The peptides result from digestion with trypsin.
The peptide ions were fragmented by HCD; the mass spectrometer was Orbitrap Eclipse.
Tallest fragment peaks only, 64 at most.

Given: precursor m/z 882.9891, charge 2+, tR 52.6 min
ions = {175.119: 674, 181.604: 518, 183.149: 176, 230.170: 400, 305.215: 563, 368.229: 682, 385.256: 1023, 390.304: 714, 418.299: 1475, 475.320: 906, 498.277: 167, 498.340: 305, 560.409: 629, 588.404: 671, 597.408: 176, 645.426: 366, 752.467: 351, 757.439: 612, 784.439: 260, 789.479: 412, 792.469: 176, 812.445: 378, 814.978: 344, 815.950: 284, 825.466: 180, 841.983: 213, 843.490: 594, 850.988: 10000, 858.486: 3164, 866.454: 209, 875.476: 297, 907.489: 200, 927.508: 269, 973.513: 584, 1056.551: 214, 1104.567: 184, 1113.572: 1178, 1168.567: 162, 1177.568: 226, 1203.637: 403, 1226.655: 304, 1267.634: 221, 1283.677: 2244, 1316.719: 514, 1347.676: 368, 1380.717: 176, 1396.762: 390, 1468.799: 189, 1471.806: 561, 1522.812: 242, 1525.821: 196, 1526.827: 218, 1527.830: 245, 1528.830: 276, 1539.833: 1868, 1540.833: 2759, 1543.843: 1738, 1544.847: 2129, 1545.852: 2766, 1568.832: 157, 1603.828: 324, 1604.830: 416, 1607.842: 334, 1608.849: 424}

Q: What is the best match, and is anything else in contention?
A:
- [TMTpro]-LGIGM[Oxidation]DTC[Carbamidomethyl]VIPLR (confidence 0.99)

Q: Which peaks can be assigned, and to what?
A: {"850.988": "precursor-CH4SO^2", "858.486": "y7", "1283.677": "y12-CH4SO", "418.299": "b1", "1113.572": "y10-CH4SO", "385.256": "y3", "475.320": "b2", "390.304": "a1", "368.229": "y3-NH3", "175.119": "y1", "588.404": "b3", "560.409": "a3", "757.439": "y6", "843.490": "b6-CH4SO", "973.513": "y8", "305.215": "cleaved tag", "1316.719": "b10-CH4SO", "1203.637": "b9-CH4SO", "1347.676": "y12", "645.426": "b4", "498.340": "y4", "1226.655": "y11-CH4SO", "1177.568": "y10", "1267.634": "b9", "1056.551": "y9-CH4SO", "907.489": "b6", "1104.567": "b8-CH4SO", "1380.717": "b10", "597.408": "y5", "1168.567": "b8"}